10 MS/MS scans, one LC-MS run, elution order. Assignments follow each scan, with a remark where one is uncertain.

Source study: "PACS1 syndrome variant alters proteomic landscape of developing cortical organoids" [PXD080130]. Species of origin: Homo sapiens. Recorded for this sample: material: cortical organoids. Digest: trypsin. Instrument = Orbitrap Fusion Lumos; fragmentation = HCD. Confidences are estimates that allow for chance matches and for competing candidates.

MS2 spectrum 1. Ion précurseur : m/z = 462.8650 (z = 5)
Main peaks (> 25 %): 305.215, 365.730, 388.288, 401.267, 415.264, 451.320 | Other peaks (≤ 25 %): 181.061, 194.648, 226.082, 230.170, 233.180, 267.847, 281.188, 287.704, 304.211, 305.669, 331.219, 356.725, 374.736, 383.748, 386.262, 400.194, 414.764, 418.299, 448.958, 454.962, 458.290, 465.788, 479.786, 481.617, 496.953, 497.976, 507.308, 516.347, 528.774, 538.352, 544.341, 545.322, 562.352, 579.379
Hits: {"(tmtpro)-IRSS(ph)VEK(tmtpro)ENQK(tmtpro)": 0.90, "(tmtpro)-IRS(ph)SVEK(tmtpro)ENQK(tmtpro)": 0.10}
Mods: a TMTpro tag on the N-terminus, phosphorylation on S4, a TMTpro tag on K7 and a TMTpro tag on K11; Theoretical neutral mass: 2309.2926 Da; Mass error: -1.7 ppm; Precursor neutral mass: 2309.289 Da; Residues whose order the peaks leave open: S4-E6, E8-N9
Matched peaks, assuming the first:
b2++ 287.704
intact tag 305.215
b3++ 331.219
b4-H3PO4++ 365.730
b5-H3PO4++ 415.264
b1 418.299
y1 451.320
b6-H3PO4++ 479.786
b7+++ 496.953
b6++ 528.774
y2-NH3 562.352
y2 579.379

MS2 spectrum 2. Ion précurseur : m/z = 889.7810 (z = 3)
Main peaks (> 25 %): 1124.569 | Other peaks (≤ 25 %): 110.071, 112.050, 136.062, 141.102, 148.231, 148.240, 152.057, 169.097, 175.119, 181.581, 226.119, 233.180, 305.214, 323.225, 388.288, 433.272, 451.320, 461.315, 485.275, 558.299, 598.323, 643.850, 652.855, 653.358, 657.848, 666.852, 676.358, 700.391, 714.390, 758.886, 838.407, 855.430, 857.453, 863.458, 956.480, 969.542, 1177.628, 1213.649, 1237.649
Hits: {"(tmtpro)-RPASPSS(ph)PEHLPATPAESPAQR": 0.50, "(tmtpro)-RPAS(ph)PSSPEHLPATPAESPAQR": 0.30, "(tmtpro)-RPASPS(ph)SPEHLPATPAESPAQR": 0.05}
Precursor neutral mass: 2666.321 Da
Matched peaks, assuming the first:
imm(H) 110.071
int PA-CO 141.102
int PA 169.097
y1 175.119
intact tag 305.214
b1 461.315
b7-H3PO4++ 485.275
y5 558.299
b9-H3PO4++ 598.323
b10-H3PO4++ 666.852
y8-NH3 838.407
y8 855.430
y9 956.480
b7-H3PO4 969.542
y11 1124.569
y12 1237.649

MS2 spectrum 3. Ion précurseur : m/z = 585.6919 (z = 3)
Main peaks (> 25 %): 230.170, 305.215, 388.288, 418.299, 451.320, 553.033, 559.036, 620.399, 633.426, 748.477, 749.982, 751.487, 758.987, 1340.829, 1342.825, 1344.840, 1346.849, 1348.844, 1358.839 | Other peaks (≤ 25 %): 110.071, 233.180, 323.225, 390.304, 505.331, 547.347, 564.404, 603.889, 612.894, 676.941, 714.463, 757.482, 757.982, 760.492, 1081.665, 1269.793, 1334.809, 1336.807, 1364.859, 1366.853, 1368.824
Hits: {"(tmtpro)-ISSK(tmtpro)S(ph)LK(tmtpro)": 0.90, "(tmtpro)-ISS(ph)K(tmtpro)SLK(tmtpro)": 0.05}
Mods: a TMTpro tag on the N-terminus, a TMTpro tag on K4, phosphorylation on S5 and a TMTpro tag on K7; Theoretical neutral mass: 1754.0525 Da; Mass error: +0.8 ppm; Precursor neutral mass: 1754.054 Da; Residues whose order the peaks leave open: S3-S5
Matched peaks, assuming the first:
intact tag 305.215
a1 390.304
b1 418.299
y1 451.320
b2 505.331
b5-H3PO4++ 547.347
prec-H3PO4+++ 553.033
y2 564.404
b6-H3PO4++ 603.889
y6-H3PO4++ 620.399
y3-H3PO4 633.426

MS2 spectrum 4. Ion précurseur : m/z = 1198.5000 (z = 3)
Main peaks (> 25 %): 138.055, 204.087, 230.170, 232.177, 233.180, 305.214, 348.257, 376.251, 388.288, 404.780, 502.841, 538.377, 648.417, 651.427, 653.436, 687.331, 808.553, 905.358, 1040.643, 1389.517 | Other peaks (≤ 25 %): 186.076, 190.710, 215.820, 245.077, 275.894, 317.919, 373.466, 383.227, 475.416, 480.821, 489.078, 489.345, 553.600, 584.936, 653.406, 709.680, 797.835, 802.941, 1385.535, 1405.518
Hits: {"(tmtpro)-AK(tmtpro)PVVSDDDS(ph)EEEQEEDRSGSGS(ph)EED": 0.20, "(tmtpro)-AK(tmtpro)PVVSDDDS(ph)EEEQEEDRSGS(ph)GSEED": 0.15, "(tmtpro)-AK(tmtpro)PVVSDDDS(ph)EEEQEEDRS(ph)GSGSEED": 0.15}
Precursor neutral mass: 3592.478 Da
Matched peaks, assuming the first:
y2-H2O 245.077
intact tag 305.214
a1 348.257
b1 376.251
int PVVS 383.227
b2++ 404.780
b4++ 502.841
b7++ 653.406
b10-H3PO4++ 802.941
b2 808.553
y9-H3PO4 905.358

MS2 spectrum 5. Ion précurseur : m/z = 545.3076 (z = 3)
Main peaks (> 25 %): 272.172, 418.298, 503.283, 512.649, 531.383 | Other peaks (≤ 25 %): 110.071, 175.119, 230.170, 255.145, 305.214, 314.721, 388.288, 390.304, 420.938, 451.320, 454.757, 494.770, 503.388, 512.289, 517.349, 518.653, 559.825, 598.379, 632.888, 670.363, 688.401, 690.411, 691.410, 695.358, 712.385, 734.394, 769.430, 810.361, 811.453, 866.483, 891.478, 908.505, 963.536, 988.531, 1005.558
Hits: {"(tmtpro)-LLPPVGTGRS(ph)PR": 0.98}
Mods: a TMTpro tag on the N-terminus and phosphorylation on S10; Theoretical neutral mass: 1632.9037 Da; Mass error: -1.7 ppm; Precursor neutral mass: 1632.901 Da; Residues whose order the peaks leave open: P3-V5, G6-R9
Matched peaks:
y1 175.119
y2-NH3 255.145
y2 272.172
intact tag 305.214
a1 390.304
b1 418.298
y9-H3PO4++ 454.757
y10-H3PO4++ 503.283
a2 503.388
prec-H3PO4+++ 512.649
b2 531.383
y11-H3PO4++ 559.825
b9++ 598.379
b10-H3PO4++ 632.888
y7-H3PO4 712.385
y7 810.361
y8-H3PO4 811.453
y9-H3PO4 908.505
y10-H3PO4 1005.558

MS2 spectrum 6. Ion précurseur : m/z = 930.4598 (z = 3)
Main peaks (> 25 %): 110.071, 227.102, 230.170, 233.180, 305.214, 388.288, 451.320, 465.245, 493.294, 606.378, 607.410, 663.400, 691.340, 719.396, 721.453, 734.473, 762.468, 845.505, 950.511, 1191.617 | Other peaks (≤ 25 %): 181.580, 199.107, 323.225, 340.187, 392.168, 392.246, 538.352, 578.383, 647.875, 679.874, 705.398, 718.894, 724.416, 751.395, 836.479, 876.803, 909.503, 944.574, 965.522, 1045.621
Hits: {"(tmtpro)-STIGVM(ox)VTAS(ph)HNPEEDNGVK(tmtpro)": 0.50, "(tmtpro)-STIGVM(ox)VT(ph)ASHNPEEDNGVK(tmtpro)": 0.45}
Precursor neutral mass: 2788.358 Da
Matched peaks, assuming the first:
imm(H) 110.071
int PE-CO 199.107
int PE 227.102
intact tag 305.214
b1 392.246
y1 451.320
b2 493.294
a3 578.383
b3 606.378
y3 607.410
b4 663.400
y4 721.453
a5 734.473
b5 762.468
y5 836.479
b6-CH4SO 845.505
b6 909.503
b7-CH4SO 944.574
y6 965.522
b8-CH4SO 1045.621
y8 1191.617

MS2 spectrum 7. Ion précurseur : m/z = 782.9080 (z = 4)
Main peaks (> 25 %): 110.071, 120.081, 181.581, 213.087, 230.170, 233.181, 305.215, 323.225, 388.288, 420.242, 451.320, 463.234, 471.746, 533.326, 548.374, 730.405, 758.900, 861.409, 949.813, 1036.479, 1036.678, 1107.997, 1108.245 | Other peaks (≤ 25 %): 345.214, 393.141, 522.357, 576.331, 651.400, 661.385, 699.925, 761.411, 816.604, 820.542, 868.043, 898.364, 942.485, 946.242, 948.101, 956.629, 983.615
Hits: {"(tmtpro)-DLQS(ph)PDFTTGFHSDK(tmtpro)IEAK(tmtpro)": 0.99}
Mods: a TMTpro tag on the N-terminus, phosphorylation on S4, a TMTpro tag on K15 and a TMTpro tag on K19; Theoretical neutral mass: 3127.6049 Da; Mass error: -0.6 ppm; Precursor neutral mass: 3127.603 Da; Residues whose order the peaks leave open: S4-H12, S13-I16
Matched peaks:
imm(H) 110.071
imm(F) 120.081
intact tag 305.215
b1 420.242
y1 451.320
y2 522.357
b2 533.326
y3 651.400
b3 661.385
y7++ 699.925
b4-H3PO4 730.405
b6-H3PO4 942.485

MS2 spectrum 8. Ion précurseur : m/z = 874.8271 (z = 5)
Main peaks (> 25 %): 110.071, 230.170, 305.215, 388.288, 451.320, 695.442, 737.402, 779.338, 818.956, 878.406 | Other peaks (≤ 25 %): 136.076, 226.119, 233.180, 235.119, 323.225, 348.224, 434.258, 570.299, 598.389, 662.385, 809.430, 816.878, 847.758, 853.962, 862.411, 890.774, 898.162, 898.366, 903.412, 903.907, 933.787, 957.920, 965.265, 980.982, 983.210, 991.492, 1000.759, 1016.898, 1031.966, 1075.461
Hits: {"(tmtpro)-EDDDVIVNK(tmtpro)PHVS(ph)DEEEEEPPFYHHPFK(tmtpro)": 0.75, "(tmtpro)-EDDDVIVNK(tmtpro)PHVSDEEEEEPPFY(ph)HHPFK(tmtpro)": 0.15}
Precursor neutral mass: 4369.099 Da
Matched peaks, assuming the first:
imm(H) 110.071
imm(Y) 136.076
int PH 235.119
intact tag 305.215
y3++ 348.224
b1 434.258
y1 451.320
y2 598.389
y3 695.442
y9++ 737.402
b4 779.338
b9++ 818.956
b5 878.406
b6 991.492

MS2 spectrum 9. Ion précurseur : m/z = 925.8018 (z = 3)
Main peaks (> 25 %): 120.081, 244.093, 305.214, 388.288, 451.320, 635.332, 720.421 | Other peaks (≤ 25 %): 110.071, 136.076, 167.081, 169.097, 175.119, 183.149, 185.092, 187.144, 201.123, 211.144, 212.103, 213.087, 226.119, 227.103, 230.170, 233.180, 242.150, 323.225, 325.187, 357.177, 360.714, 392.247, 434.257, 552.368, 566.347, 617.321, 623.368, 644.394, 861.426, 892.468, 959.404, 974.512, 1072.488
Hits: {"(tmtpro)-SSSS(ph)PELQTLQDILGDPGDK(tmtpro)": 0.65, "(tmtpro)-SSS(ph)SPELQTLQDILGDPGDK(tmtpro)": 0.15, "(tmtpro)-SS(ph)SSPELQTLQDILGDPGDK(tmtpro)": 0.10}
Precursor neutral mass: 2774.384 Da
Matched peaks, assuming the first:
int DP-CO 185.092
int DP 213.087
int PE 227.103
int LQ 242.150
int QD 244.093
intact tag 305.214
int LQD 357.177
y4++ 360.714
b1 392.247
y1 451.320
y2 566.347
y3 623.368
b4-H3PO4 635.332
y4 720.421
b6-H3PO4 861.426
y6 892.468
b6 959.404
b7-H3PO4 974.512
b7 1072.488

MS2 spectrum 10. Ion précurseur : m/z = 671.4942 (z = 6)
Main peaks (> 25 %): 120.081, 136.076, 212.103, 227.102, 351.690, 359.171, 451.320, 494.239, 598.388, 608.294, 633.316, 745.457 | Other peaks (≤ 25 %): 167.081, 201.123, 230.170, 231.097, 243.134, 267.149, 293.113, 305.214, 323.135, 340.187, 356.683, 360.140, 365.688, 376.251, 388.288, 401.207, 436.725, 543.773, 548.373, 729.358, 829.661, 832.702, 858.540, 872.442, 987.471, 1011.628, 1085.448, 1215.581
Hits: {"(tmtpro)-GSDS(ph)PAADVEIEYVTEEPEIYEPNFIFFK(tmtpro)": 0.80, "(tmtpro)-GS(ph)DSPAADVEIEYVTEEPEIYEPNFIFFK(tmtpro)": 0.10}
Precursor neutral mass: 4022.922 Da
Matched peaks, assuming the first:
imm(F) 120.081
imm(Y) 136.076
int VT 201.123
int PN 212.103
int EP 227.102
int TE 231.097
int EI 243.134
int EY 293.113
intact tag 305.214
int PEI 340.187
int PNF 359.171
int TEE 360.140
y1 451.320
y2 598.388
b4-H3PO4 633.316
y3 745.457
y4 858.540
b7-H3PO4 872.442
b8-H3PO4 987.471
b8 1085.448
b10-H3PO4 1215.581